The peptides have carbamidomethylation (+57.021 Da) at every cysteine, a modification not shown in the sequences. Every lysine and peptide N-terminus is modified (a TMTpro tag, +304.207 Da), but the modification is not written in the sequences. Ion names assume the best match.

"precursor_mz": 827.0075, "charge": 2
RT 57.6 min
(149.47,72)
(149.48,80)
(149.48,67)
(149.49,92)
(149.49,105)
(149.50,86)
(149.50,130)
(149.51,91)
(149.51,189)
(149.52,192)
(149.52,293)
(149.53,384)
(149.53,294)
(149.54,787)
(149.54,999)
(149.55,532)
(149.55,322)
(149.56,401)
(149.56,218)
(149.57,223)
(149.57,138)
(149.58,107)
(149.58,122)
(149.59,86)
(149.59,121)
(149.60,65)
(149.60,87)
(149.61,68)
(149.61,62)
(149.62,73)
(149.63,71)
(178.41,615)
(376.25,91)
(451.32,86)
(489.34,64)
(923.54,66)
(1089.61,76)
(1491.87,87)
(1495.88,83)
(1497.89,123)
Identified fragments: 451.32 -> y1, 923.54 -> y5, 376.25 -> b1, 489.34 -> b2, 1089.61 -> b7
Peptide: AIQLTEELK
Certainty: 0.70

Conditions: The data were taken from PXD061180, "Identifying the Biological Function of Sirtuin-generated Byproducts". Species sampled: Homo sapiens. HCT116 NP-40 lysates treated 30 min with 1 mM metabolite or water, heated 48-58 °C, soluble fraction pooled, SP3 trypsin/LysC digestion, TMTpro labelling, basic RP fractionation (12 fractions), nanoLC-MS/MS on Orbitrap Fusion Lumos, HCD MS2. Conditions of this sample: strain: HCT116; material: cell lysate; extract: soluble fraction after 48-58 °C heat gradient; multiplexed treatments: water control, O-acetyl-ADP-ribose, ADP-ribose, nicotinamide, NAD, AMP (1 mM each). The proteins had been digested by trypsin. Instrument = Orbitrap Fusion Lumos; fragmentation = HCD.